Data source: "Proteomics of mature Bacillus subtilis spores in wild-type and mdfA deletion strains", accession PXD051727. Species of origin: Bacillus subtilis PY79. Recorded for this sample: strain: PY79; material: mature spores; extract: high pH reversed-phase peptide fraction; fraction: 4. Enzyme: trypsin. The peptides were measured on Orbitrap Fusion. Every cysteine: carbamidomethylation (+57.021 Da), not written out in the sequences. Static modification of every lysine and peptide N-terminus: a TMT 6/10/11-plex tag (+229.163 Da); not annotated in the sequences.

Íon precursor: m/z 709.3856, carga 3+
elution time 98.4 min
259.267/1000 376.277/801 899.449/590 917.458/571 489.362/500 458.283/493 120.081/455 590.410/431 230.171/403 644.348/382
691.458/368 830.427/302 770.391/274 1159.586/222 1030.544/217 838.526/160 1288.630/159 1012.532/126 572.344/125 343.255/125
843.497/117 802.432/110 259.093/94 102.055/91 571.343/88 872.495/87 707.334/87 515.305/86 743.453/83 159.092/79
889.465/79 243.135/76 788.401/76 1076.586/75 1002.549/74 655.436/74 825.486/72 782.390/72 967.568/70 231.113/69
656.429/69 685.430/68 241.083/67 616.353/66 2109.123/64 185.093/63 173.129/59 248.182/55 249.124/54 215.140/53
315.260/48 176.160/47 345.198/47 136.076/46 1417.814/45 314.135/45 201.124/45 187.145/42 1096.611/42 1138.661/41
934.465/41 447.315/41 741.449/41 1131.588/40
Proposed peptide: LN[Deamidated]GEWSLEEFTTLK
Assignment confidence: 0.99
PTMs: deamidation on N2
Elemental formula: C92[13C]8H154N18[15N]2O30
Explained intensity: 72%
Bonds covered: 13 of 13
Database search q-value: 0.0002
From protein: Benzaldehyde dehydrogenase YfmT (yfmT, O06478)
Measured neutral mass: 2125.135 Da
Order not shown by the fragments: none
Peak identities: imm. E = 102.055; imm. F = 120.081; imm. W = 159.092; int(SL-CO) = 173.129; int(TL-CO) = 187.145; int(SL) = 201.124; int(TL) = 215.140; cleaved tag = 230.171; int(FT-H2O) = 231.113; int(EE-H2O) = 241.083; int(LE) = 243.135; int(FT) = 249.124; int(EE) = 259.093; a1 = 315.260; b1 = 343.255; y1 = 376.277; b2 = 458.283; y2 = 489.362; b3 = 515.305; y3 = 590.410; a4 = 616.353; b4 = 644.348; y4 = 691.458; a5 = 802.432; b5 = 830.427; y5 = 838.526; a6 = 889.465; b6-H2O = 899.449; b6 = 917.458; y6 = 967.568; a7 = 1002.549; b7-H2O = 1012.532; b7 = 1030.544; y7 = 1096.611; a8 = 1131.588; b8 = 1159.586; b9 = 1288.630